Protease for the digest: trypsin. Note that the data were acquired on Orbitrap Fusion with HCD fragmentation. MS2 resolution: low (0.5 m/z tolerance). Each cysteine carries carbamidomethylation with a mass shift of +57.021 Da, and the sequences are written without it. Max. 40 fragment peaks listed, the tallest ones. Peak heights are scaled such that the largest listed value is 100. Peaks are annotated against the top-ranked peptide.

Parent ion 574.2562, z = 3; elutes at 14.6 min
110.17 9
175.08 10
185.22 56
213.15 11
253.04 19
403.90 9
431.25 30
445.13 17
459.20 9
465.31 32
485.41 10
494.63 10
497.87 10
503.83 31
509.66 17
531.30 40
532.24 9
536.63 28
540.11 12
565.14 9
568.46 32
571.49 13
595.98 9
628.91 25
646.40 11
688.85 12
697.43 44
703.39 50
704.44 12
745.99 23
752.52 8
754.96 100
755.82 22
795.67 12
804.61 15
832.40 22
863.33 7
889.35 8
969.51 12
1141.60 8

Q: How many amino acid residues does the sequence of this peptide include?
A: Length: 16 residues.

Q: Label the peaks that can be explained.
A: y1 (175.08), y5 (531.30), y6 (646.40), y7 (703.39), y8 (832.40), y9 (969.51), y9^2 (485.41), y11 (1141.60), y11^2 (571.49), y12^2 (628.91), y13^2 (697.43), y14^2 (754.96), y14^3 (503.83), y15^2 (804.61), y15^3 (536.63), b2 (213.15), b4 (465.31), b8 (889.35), b8^2 (445.13), b9^2 (509.66), b11^2 (595.98), y14-18^2 (745.99), a2 (185.22), precursor-18^3 (568.46), imm(H) (110.17), y5+i (532.24), y7+i (704.44)

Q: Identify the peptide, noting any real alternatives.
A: IVDHDGDHEGDGGIER (confidence 0.99)

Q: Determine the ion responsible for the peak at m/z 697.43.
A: m/z 697.43 = y13^2; the last 13 residues (HDGDHEGDGGIER), charge 2+.